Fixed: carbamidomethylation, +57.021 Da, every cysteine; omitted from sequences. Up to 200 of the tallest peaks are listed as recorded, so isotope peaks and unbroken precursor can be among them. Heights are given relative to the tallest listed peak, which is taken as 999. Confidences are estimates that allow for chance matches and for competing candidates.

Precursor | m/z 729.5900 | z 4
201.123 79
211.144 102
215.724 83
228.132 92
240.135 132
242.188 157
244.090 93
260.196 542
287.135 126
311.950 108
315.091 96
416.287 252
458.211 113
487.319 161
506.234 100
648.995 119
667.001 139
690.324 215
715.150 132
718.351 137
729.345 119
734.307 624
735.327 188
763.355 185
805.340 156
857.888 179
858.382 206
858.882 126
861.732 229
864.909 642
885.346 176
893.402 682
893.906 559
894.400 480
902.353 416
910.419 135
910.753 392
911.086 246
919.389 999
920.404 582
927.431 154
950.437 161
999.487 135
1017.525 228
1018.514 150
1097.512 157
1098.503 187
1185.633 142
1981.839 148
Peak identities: 260.20 y2 +LK, 416.29 y4 +GV, 487.32 y5 +A, 857.89 y16^2+, 893.40 y17^2+ +A, 910.42 y25^3+, 919.39 b8, 1981.84 b18, 242.19 y2-H2O, 763.36 y14-NH3^2+, 902.35 b8-NH3, 228.13 int. AGV, 244.09 int. AGD, 858.38 y16^2+ 13C, 858.88 y16^2+ 13C2, 893.91 y17^2+ 13C, 894.40 y17^2+ 13C2, 910.75 y25^3+ 13C, 911.09 y25^3+ 13C2
Hits:
1) NAFERGEDPLAGDQNDHDMDSIAGVLK selected as M+1 90%
Formula: C121H188N36O46S; Calculated monoisotopic mass: 2913.3199 Da; Share of listed intensity explained: 51%; Bonds covered: 8 of 26; Taxon: Homo sapiens; Residues whose order the peaks leave open: N1-A2, F3-D8, P9-L10, G12-D18, M19-I22, G24-V25, L26-K27

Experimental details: Derived from Homo sapiens. Experimental condition: material: cultured cells; fraction: HILIC fraction 13. Protease: trypsin. Frag. method: HCD.